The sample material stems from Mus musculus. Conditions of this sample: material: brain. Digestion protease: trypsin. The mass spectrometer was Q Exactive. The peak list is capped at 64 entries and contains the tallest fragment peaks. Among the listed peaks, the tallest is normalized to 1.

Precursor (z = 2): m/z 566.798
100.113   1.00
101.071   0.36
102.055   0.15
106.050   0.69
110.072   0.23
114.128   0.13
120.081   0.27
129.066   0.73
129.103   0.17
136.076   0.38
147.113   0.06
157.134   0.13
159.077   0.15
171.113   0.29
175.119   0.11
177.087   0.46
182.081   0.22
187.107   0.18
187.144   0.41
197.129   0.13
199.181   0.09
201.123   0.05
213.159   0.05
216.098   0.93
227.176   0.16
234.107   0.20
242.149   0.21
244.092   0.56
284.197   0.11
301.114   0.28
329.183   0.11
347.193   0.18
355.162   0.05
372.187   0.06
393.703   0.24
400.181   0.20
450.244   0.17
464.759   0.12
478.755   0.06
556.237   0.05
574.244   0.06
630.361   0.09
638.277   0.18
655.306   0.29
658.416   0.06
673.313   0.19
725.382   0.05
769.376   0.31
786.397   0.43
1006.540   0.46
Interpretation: NEGVSSVLLGAS
Estimated probability: 0.99
Mods: none
Cleavages seen: 9 of 11
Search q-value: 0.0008
Protein: Voltage-gated potassium channel subunit beta-2 (Kcnab2, P62482)
Observed mass: 1131.581 Da
Order taken from the database: N1-E2
Peak annotations: 106.050 y1, 177.087 y2, 234.107 y3, 347.193 y4, 244.092 b2, 301.114 b3, 400.181 b4, 574.244 b6, 673.313 b7, 786.397 b8, 159.077 y2-H2O, 329.183 y4-H2O, 556.237 b6-H2O, 655.306 b7-H2O, 769.376 b8-NH3, 216.098 a2, 372.187 a4, 101.071 int(GA-CO), 129.066 int(GA), 171.113 int(LG), 187.107 int(VS), 199.181 int(LL-CO), 213.159 int(VL), 227.176 int(LL), 242.149 int(LGA), 284.197 int(LLG), 102.055 imm E